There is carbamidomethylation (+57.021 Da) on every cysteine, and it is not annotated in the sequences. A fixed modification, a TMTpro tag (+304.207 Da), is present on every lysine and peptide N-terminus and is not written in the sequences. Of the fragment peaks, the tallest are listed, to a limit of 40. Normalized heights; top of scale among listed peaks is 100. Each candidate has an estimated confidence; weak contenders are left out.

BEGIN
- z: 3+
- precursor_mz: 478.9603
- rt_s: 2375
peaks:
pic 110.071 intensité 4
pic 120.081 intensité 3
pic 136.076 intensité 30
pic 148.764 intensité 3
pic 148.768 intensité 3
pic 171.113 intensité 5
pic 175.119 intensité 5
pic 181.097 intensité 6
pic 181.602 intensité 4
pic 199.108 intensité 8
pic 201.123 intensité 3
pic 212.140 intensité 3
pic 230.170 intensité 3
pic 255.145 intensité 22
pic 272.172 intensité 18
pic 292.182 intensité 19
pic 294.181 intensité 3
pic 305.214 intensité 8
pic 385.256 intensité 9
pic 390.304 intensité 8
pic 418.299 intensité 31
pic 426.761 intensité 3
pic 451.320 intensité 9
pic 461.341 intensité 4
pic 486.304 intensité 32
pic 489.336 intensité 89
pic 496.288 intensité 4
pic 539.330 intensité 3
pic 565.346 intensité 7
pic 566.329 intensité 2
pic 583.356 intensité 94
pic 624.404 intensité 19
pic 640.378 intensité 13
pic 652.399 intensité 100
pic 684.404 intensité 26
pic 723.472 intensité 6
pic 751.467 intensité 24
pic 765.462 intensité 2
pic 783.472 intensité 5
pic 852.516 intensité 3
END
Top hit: LAYVTPTIPR [almost certain]
Modifications: only the fixed ones
Bonds covered: 9 of 9
Precursor neutral mass: 1433.859 Da
Order not fixed by the main ion series: none
Ion assignments: 175.119 y1 +R | 272.172 y2 +P | 385.256 y3 +I | 486.304 y4 +T | 583.356 y5 +P | 292.182 y5^2 | 684.404 y6 +T | 783.472 y7 +V | 418.299 b1 +L | 489.336 b2 +A | 652.399 b3 +Y | 751.467 b4 +V | 852.516 b5 +T | 255.145 y2-17 | 565.346 y5-18 | 566.329 y5-17 | 765.462 y7-18 | 390.304 a1 | 461.341 a2 | 624.404 a3 | 723.472 a4 | 171.113 int. TP-28 | 181.097 int. TP-18 | 199.108 int. TP | 201.123 int. VT | 136.076 Imm-Y | 305.214 cleaved tag

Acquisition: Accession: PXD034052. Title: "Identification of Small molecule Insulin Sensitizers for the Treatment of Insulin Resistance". The origin of the sample is Mus musculus. Recorded for this sample: multiplex: pooled TMTpro-16plex channels of mixed experimental conditions. Digestion: trypsin. Mass spectrometer: Orbitrap Eclipse. Fragmentation method: HCD.